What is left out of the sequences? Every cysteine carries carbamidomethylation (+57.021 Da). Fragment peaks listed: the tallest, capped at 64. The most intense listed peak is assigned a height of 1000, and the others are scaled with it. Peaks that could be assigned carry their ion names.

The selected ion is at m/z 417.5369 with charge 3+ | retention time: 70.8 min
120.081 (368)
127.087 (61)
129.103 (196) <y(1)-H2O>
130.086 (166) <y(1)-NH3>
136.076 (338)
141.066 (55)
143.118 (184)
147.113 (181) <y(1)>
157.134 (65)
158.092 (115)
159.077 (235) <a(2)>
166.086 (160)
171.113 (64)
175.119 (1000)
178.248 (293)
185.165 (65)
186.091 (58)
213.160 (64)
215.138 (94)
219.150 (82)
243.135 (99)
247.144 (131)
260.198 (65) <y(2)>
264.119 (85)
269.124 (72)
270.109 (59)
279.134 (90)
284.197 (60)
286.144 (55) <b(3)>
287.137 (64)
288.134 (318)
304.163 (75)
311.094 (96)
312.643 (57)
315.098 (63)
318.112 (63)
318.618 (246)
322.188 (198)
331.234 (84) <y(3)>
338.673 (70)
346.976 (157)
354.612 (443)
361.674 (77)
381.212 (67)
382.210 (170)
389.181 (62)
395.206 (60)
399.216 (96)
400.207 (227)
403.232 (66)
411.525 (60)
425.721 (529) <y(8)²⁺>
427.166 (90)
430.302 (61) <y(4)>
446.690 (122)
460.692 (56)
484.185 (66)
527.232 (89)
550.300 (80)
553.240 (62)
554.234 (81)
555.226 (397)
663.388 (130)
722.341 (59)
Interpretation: DAVDPGDLVAIK and a calcium ion in place of two protons (+37.947 Da), position not fixed by the fragments (90%)
Observed mass: 1249.589 Da

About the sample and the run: Sample organism: Moorella thermoacetica ATCC 39073. The proteins had been digested by trypsin. Data were collected with HCD fragmentation on Orbitrap Fusion Lumos.